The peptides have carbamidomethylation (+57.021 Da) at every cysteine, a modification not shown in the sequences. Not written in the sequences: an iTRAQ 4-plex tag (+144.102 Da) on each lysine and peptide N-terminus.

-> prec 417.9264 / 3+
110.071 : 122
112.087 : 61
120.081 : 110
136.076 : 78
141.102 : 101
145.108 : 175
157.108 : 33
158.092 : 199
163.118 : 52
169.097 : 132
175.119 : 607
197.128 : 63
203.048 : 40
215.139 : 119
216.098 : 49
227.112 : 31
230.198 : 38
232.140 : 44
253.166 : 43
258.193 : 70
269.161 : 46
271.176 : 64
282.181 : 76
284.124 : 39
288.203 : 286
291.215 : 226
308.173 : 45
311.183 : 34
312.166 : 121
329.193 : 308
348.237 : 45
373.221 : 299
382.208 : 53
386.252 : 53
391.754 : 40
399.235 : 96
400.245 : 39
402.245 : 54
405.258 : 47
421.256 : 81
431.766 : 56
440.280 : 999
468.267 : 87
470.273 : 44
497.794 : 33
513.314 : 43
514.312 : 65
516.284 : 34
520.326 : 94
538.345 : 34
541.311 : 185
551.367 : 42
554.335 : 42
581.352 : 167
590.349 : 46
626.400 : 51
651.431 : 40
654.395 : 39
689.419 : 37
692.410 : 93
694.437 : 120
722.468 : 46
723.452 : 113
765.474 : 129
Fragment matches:
175.119,y1 +R
232.140,y2 +G
329.193,y3 +P
391.754,y7++
440.280,y8++ +P
497.794,y9++ +D
258.193,b1 +L
373.221,b2 +D
470.273,b3 +P
541.311,b4 +A
654.395,b5 +L
157.108,y1-H2O
158.092,y1-NH3
311.183,y3-H2O
312.166,y3-NH3
468.267,y4-NH3
581.352,y5-NH3
694.437,y6-NH3
765.474,y7-NH3
431.766,y8-NH3++
230.198,a1
513.314,a4
626.400,a5
141.102,int. PA-CO
169.097,int. PA
282.181,int. PAL
284.124,int. DPA
551.367,int. PALIR
112.087,imm(R-NH3)
145.108,whole tag
Call: LDPALIRPGR
ID confidence: 25%
Lower-ranked matches: LDPALLRPGR (confidence 25%); IDPAILRPGR (confidence 25%); IDPALLRPGR (confidence 25%)
The I/L forms fit the peaks equally well.

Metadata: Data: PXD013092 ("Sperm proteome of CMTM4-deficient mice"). This one is from Mus musculus. Sample conditions: material: sperm; itraq mix: Cmtm4 knockout and wild type. Protease: trypsin. Instrument for these spectra: Q Exactive.